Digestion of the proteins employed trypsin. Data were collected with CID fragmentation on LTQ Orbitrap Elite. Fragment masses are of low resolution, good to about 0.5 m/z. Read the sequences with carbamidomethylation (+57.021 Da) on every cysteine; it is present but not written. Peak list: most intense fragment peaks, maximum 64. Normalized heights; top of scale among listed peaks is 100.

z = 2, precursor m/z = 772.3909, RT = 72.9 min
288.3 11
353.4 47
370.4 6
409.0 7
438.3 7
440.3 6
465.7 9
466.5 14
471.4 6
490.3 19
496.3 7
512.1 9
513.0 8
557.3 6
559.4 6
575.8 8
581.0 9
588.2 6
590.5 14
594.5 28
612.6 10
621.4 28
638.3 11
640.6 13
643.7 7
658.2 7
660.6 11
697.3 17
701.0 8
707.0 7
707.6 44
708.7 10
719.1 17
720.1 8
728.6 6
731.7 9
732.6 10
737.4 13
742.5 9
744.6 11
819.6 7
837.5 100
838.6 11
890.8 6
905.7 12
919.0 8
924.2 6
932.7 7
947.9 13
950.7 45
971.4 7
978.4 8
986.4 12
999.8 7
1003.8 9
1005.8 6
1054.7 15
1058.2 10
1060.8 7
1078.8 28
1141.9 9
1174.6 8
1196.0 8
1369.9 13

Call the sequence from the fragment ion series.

The precursor ion (m/z 772.3909, charge 2+) has a neutral mass of 1542.767 Da.

The y series is read from the C-terminus and starts from water plus a proton (19.018):
y2 288.3: +269.3 = maybe L/I + R; order not shown
y4 490.3: +202.0 = maybe A + M, or D + S, or T + T; order not shown
y5 621.4: +131.1 = M
y7 837.5: +216.1 = maybe D + T, or E + S; order not shown
y8 950.7: +113.2 = L/I
y9 1078.8: +128.1 = K/Q
Interval from the last y ion to the full peptide (MH+): 465.0 = a gap, left open

b series, N-terminal end first, starting from the mass of a proton (1.007):
b? 353.4: +352.4 = a gap, left open
b? 466.5: +113.1 = L/I
b? 594.5: +128.0 = K/Q
b? 707.6: +113.1 = L/I
b? 1054.7: +347.1 = a gap, left open
b? 1141.9: +87.2 = S
b? 1369.9: +228.0 = maybe D + L/I, or E + V, or M + P, or N + N; order not shown
Taking water and the last b ion from MH+ leaves 155.9 = R

Between the cleavages of b 1141.9 and y 288.3, by the precursor mass: 114.6 = D
Between the cleavages of b 1369.9 and y 288.3, by the precursor mass: 113.4 = L/I

Combined: <gap 352.4>L(K/Q)L<gap 216.1>MSDLR. These steps give only the mass of each gap. L stands for leucine or isoleucine, which have the same mass.

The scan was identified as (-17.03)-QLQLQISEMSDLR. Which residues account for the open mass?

The gap of 352.4 is (-17.03)-QLQ, calculated 352.175.
The gap of 216.1 is SE, calculated 216.075.
The peptide's calculated mass is 1542.771 Da.

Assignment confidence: 0.99
Peak identities:
837.5	y7
353.4	b3
950.7	y8
707.6	b6
1078.8	y9
594.5	b5
621.4	y5
490.3	y4
1054.7	b9
466.5	b4
1369.9	b12
905.7	b8-H2O
288.3	y2
838.6	y7 13C
660.6	y11++
708.7	b6 13C
1141.9	b10
819.6	y7-H2O
932.7	y8-H2O
1060.8	y9-H2O